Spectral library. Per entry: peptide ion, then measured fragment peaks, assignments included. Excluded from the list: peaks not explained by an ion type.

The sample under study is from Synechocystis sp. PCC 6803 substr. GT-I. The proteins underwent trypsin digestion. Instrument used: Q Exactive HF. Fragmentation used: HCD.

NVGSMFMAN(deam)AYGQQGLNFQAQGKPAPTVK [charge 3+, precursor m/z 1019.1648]
214.119		673 "b2"
246.181		45 "y2"
251.121		73 "internal-MF-CO"
254.114		63 "b3-NH3"
258.091		127 "internal-GSM-H2O"
271.140		178 "b3"
276.101		77 "internal-GSM"
279.116		109 "internal-MF"
340.161		208 "b4-H2O"
341.146		57 "b4-NH3"
358.172		252 "b4"
413.214		108 "internal-QGLN"
423.169		67 "internal-GSMF"
426.270		55 "y4-H2O"
444.282		521 "y4"
471.202		160 "b5-H2O"
472.182		92 "b5-NH3"
477.211		57 "internal-YGQQ"
489.213		88 "b5"
515.318		55 "y5"
612.371		1000 "y6"
618.273		61 "b6-H2O"
619.254		211 "b6-NH3"
636.281		136 "b6"
693.382		64 "y13++"
740.466		89 "y7"
750.297		146 "b7-NH3"
767.322		91 "b7"
778.432		129 "y15++"
797.488		380 "y8"
821.331		112 "b8-NH3"
833.954		82 "y16-NH3++"
838.358		61 "b8"
842.461		105 "y16++"
897.974		50 "y17-NH3++"
908.521		99 "y9-NH3"
925.547		179 "y9"
926.482		47 "y18-NH3++"
935.002		440 "y18++"
996.584		403 "y10"
1008.023		100 "y19-NH3++"
1016.534		521 "y19++"
1043.545		68 "y20-NH3++"
1052.053		543 "y20++"
1100.560		72 "y21-H2O++"
1101.056		159 "y21-NH3++"
1109.566		957 "y21++"
1124.645		194 "y11"
1136.082		65 "y22-H2O++"
1136.577		184 "y22-NH3++"
1145.085		925 "y22++"
1202.085		76 "y23-NH3++"
1210.605		572 "y23++"
1271.711		283 "y12"
1275.633		109 "y24-NH3++"
1284.141		424 "y24++"
1349.656		130 "y25++"
1368.724		50 "y13-NH3"
1385.755		379 "y13"
1393.176		84 "y26++"
1412.677		53 "y27-H2O++"
1421.688		310 "y27++"
1498.835		88 "y14"
1555.860		416 "y15"
1666.890		50 "y16-NH3"
1683.921		156 "y16"
1868.998		147 "y18"
2032.060		100 "y19"
2218.129		63 "y21"
Est. probability: 0.99

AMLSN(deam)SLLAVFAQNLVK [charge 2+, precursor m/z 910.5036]
130.086		44 "y1-NH3"
147.113		90 "y1"
173.129		44 "internal-LS-CO"
175.090		518 "a2"
201.124		199 "internal-LS"
203.085		939 "b2"
217.137		41 "internal-ML-CO"
227.175		35 "internal-LL"
245.132		32 "internal-ML"
246.181		88 "y2"
272.088		43 "internal-SN(deam)S-H2O"
290.098		52 "internal-SN(deam)S"
298.140		71 "internal-LSN(deam)-H2O"
298.213		34 "internal-LLA"
316.150		82 "internal-LSN(deam)"
316.169		239 "b3"
327.202		35 "internal-NLV"
332.164		42 "internal-MLS"
359.265		34 "y3"
385.192		39 "b4-H2O"
403.181		72 "internal-LSN(deam)S"
403.202		90 "b4"
427.229		38 "internal-AQNL"
429.232		34 "internal-N(deam)SLL"
473.309		168 "y4"
518.228		41 "b5"
584.339		57 "y5-NH3"
587.249		107 "b6-H2O"
601.366		167 "y5"
605.259		63 "b6"
672.403		314 "y6"
700.334		95 "b7-H2O"
718.344		64 "b7"
744.402		91 "y14-NH3++"
802.442		47 "y7-NH3"
813.414		45 "b8-H2O"
819.473		820 "y7"
831.430		49 "b8"
902.460		40 "b9"
918.541		635 "y8"
972.555		29 "y9-NH3"
989.578		1000 "y9"
1102.662		628 "y10"
1215.747		351 "y11"
1302.778		151 "y12"
1417.805		364 "y13"
1486.835		44 "y14-H2O"
1487.828		57 "y14-H2O iso1"
1504.837		403 "y14"
1617.923		81 "y15"
Est. probability: 0.99

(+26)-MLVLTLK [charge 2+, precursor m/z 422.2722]
72.082		58 "imm. V"
84.081		112 "imm. K-NH3"
86.097		278 "imm. L/I"
104.053		70 "imm. M"
129.102		168 "y1-H2O"
130.069		1000 "a1"
130.086		157 "y1-NH3"
147.113		337 "y1"
158.064		166 "b1"
185.165		19 "internal-LV-CO"
187.144		17 "internal-LT-CO"
197.129		38 "internal-LT-H2O"
213.160		82 "internal-LV"
215.139		43 "internal-LT"
242.186		23 "y2-H2O"
243.153		505 "a2"
260.197		167 "y2"
271.148		370 "b2"
296.197		103 "internal-VLT-H2O"
314.208		113 "internal-VLT"
343.235		14 "y3-H2O"
361.244		199 "y3"
370.216		193 "b3"
456.316		22 "y4-H2O"
474.329		161 "y4"
483.299		13 "b4"
555.387		22 "y5-H2O"
573.398		328 "y5"
686.484		46 "y6"
Est. probability: 0.90